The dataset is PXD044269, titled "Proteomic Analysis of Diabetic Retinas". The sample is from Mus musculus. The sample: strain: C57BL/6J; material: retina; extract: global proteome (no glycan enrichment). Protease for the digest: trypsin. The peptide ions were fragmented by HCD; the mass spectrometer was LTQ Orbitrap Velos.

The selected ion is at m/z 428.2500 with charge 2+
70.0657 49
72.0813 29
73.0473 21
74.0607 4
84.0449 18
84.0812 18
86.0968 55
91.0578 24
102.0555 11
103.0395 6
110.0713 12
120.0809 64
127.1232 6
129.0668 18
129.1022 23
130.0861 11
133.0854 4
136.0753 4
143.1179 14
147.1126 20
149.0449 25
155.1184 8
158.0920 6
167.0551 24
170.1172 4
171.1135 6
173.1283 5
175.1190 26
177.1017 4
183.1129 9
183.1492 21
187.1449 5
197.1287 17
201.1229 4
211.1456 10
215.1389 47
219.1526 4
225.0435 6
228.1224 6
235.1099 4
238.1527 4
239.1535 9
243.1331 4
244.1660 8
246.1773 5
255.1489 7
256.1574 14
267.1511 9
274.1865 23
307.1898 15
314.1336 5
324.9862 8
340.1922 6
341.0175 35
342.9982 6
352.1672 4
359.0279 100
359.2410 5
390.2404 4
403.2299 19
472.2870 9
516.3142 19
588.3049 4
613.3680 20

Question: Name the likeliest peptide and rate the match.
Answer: EIPLEVR (confidence 0.90)

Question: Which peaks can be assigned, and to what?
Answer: 86.0968: imm(L/I) | 70.0657: imm(P) | 215.1389: a2 | 72.0813: imm(V) | 175.1190: y1 | 274.1865: y2 | 613.3680: y5 | 403.2299: y3 | 516.3142: y4 | 84.0449: imm(E-18) | 307.1898: y5^2 | 102.0555: a1 | 340.1922: b3 | 158.0920: y1-17 | 243.1331: b2

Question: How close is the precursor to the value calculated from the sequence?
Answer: Theoretical m/z = 428.2504, thus error = -0.8 ppm.

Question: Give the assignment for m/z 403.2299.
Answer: The peak at m/z 403.2299 is assigned to y3, which represents the last 3 residues (EVR), charge 1+.

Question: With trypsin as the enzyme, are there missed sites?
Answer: No missed sites.